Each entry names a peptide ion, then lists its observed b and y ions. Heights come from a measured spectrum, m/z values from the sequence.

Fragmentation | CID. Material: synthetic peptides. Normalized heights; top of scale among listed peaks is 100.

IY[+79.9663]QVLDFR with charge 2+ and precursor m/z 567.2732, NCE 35
175.119:3 y1
322.187:100 y2
357.121:29 b2
437.214:46 y3
485.180:43 b3
510.731:1 y7²⁺
550.298:42 y4
584.248:35 b4
649.367:26 y5
697.332:22 b5
777.425:35 y6
812.359:41 b6
959.427:3 b7
1020.455:10 y7

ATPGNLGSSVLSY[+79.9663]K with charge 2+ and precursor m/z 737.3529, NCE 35
477.174:2 y3
590.259:1 y4
651.310:100 y12²⁺
689.327:1 y5
698.347:1 b8
701.834:1 y13²⁺
863.391:1 y7
920.412:5 y8
1033.497:2 y9
1301.614:2 y12

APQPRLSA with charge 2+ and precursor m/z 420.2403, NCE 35
169.097:8 b2
177.087:3 y2
297.156:8 b3
332.200:1 b6²⁺
336.195:9 y6²⁺
375.716:28 b7²⁺
384.722:100 y7²⁺
543.325:85 y5
550.310:1 b5
663.394:3 b6
671.383:33 y6
750.426:2 b7
768.436:2 y7

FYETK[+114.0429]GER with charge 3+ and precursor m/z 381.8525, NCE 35
175.119:7 y1
302.164:37 y4²⁺
304.162:9 y2
311.139:47 b2
352.688:44 y5²⁺
361.183:100 y3
392.187:17 b5²⁺
417.209:60 y6²⁺
420.698:1 b6²⁺
440.182:10 b3
485.219:1 b7²⁺
498.741:61 y7²⁺
541.229:10 b4
603.321:3 y4
704.369:3 y5

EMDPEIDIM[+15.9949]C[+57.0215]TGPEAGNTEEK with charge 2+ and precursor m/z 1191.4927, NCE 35
506.246:5 y4
602.213:4 b5
620.289:3 y5
677.310:20 y6
715.297:18 b6
720.292:4 y13²⁺
748.347:22 y7
776.835:1 y14²⁺
830.324:9 b7
890.890:5 y16²⁺
943.408:16 b8
955.411:3 y17²⁺
974.443:33 y9
1003.938:100 y18²⁺
1031.464:50 y10
1061.451:21 y19²⁺
1090.443:14 b9
1126.971:5 y20²⁺
1132.512:22 y11
1250.474:7 b10
1292.542:26 y12
1351.521:14 b11
1408.543:7 b12
1439.578:43 y13
1552.662:18 y14
1634.638:8 b14
1667.689:49 y15
1705.675:11 b15
1762.697:3 b16
1780.773:9 y16
1876.740:1 b17
1909.815:3 y17

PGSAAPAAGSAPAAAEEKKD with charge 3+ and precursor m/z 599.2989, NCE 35
242.114:4 b3
262.140:3 y2
313.151:6 b4
360.182:1 y6²⁺
384.188:22 b5
390.235:6 y3
395.701:2 y7²⁺
479.746:27 y9²⁺
515.264:4 y10²⁺
519.277:4 y4
552.278:7 b7
558.780:2 y11²⁺
587.291:10 y12²⁺
623.315:12 b8
648.320:4 y5
658.328:5 y14²⁺
680.336:3 b9
706.854:100 y15²⁺
719.357:7 y6
742.373:23 y16²⁺
767.368:3 b10
777.892:6 y17²⁺
790.394:7 y7
821.408:35 y18²⁺
831.926:2 b19²⁺
838.405:12 b11
849.918:31 y19²⁺
861.431:3 y8
958.484:26 y9
1006.495:2 b13
1029.521:2 y10
1173.575:2 y12

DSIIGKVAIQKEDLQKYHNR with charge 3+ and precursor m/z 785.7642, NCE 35
289.162:3 y2
295.146:1 y4²⁺
316.150:6 b3
357.213:2 b7²⁺
359.193:2 y5²⁺
392.732:1 b8²⁺
423.222:3 y6²⁺
426.221:12 y3
429.234:7 b4
449.274:2 b9²⁺
479.764:9 y7²⁺
486.256:2 b5
513.303:5 b10²⁺
537.278:8 y8²⁺
577.351:2 b11²⁺
589.284:25 y4
601.799:6 y9²⁺
614.351:7 b6
641.872:8 b12²⁺
665.847:13 y10²⁺
699.385:15 b13²⁺
713.419:19 b7
717.379:24 y5
729.876:9 y11²⁺
755.927:17 b14²⁺
819.957:14 b15²⁺
821.937:26 y13²⁺
845.438:11 y6
871.471:47 y14²⁺
884.004:12 b16²⁺
897.540:10 b9
935.518:28 y15²⁺
958.522:16 y7
964.029:100 y16²⁺
965.536:9 b17²⁺
1020.571:55 y17²⁺
1025.599:5 b10
1034.065:6 b18²⁺
1073.549:9 y8
1077.113:6 y18²⁺
1091.087:11 b19²⁺
1153.694:3 b11
1202.591:5 y9
1282.737:1 b12
1330.686:2 y10
1397.763:3 b13

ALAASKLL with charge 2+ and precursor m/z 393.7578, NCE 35
132.102:3 y1
185.128:34 b2
245.186:3 y2
256.166:12 b3
301.697:4 y6²⁺
327.203:8 b4
328.211:2 b7²⁺
358.239:3 y7²⁺
373.281:3 y3
414.235:2 b5
460.313:12 y4
531.350:19 y5
542.330:3 b6
602.387:100 y6
655.414:14 b7

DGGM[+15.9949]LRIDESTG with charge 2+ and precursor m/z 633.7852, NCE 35
230.077:2 b3
264.119:10 y3
377.113:12 b4
389.190:2 y7²⁺
393.162:7 y4
445.733:7 y8²⁺
490.197:19 b5
502.229:40 b9²⁺
508.189:14 y5
519.250:10 y9²⁺
545.745:31 b10²⁺
547.761:14 y10²⁺
576.272:24 y11²⁺
596.269:100 b11²⁺
621.273:17 y6
646.298:14 b6
759.382:26 b7
777.374:21 y7
874.409:29 b8
890.458:10 y8
1003.451:64 b9
1090.483:48 b10

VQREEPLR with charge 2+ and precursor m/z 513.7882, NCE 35
175.119:29 y1
228.134:8 b2
322.174:1 y5²⁺
370.190:7 b6²⁺
384.235:15 b3
385.256:100 y3
400.225:11 y6²⁺
426.732:4 b7²⁺
464.254:5 y7²⁺
642.321:81 b5
643.341:40 y5
739.373:5 b6
799.442:1 y6
852.457:41 b7

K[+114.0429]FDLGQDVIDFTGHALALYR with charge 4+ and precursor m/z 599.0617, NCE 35
338.182:4 y2
390.214:2 b2
402.206:7 b6²⁺
422.245:1 y7²⁺
450.756:6 y8²⁺
451.266:11 y3
459.719:34 b7²⁺
492.605:9 y13³⁺
501.280:12 y9²⁺
505.241:2 b3
509.254:63 b8²⁺
522.303:8 y4
530.947:6 y14³⁺
563.274:2 b14³⁺
565.796:23 b9²⁺
573.634:6 y15³⁺
574.814:21 y10²⁺
586.953:2 b15³⁺
618.325:4 b4
623.309:6 b10²⁺
624.648:6 b16³⁺
632.328:48 y11²⁺
635.388:1 y5
648.327:5 b17³⁺
668.678:1 y18³⁺
675.346:4 b5
686.021:3 b18³⁺
688.870:100 y12²⁺
696.843:3 b11²⁺
706.425:1 y6
738.404:19 y13²⁺
747.367:6 b12²⁺
775.878:2 b13²⁺
795.917:19 y14²⁺
803.405:6 b6
879.926:5 b15²⁺
918.432:10 b7
936.468:3 b16²⁺
971.987:1 b17²⁺
1017.500:6 b8

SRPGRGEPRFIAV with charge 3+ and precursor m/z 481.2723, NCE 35
189.123:6 y2
244.140:15 b2
277.662:14 b5²⁺
306.172:6 b6²⁺
341.193:3 b3
351.719:3 y6²⁺
370.694:88 b7²⁺
398.215:2 b4
416.240:2 y7²⁺
419.220:11 b8²⁺
497.270:17 b9²⁺
522.801:1 y9²⁺
551.312:4 y10²⁺
554.316:2 b5
570.805:1 b10²⁺
599.838:100 y11²⁺
605.377:16 y5
611.337:3 b6
627.347:4 b11²⁺
662.865:7 b12²⁺
702.430:66 y6
831.472:1 y7
888.494:7 y8

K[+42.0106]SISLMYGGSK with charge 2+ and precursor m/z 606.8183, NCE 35
234.145:1 y2
258.145:20 b2
291.166:3 y3
348.188:16 y4
371.229:26 b3
458.261:8 b4
478.250:1 y9²⁺
511.251:29 y5
571.345:6 b5
642.292:44 y6
702.385:4 b6
755.376:33 y7
842.408:100 y8
865.449:2 b7
955.492:73 y9
1042.524:17 y10
1066.524:3 b10

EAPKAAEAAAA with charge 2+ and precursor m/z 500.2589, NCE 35
161.092:9 y2
201.087:2 b2
232.129:2 y3
303.166:3 y4
384.698:1 b8²⁺
400.219:17 y9²⁺
420.217:30 b9²⁺
426.235:1 b4
432.209:4 y5
435.738:2 y10²⁺
455.735:100 b10²⁺
568.309:3 b6
697.352:2 b7
768.389:3 b8
799.431:5 y9
839.426:18 b9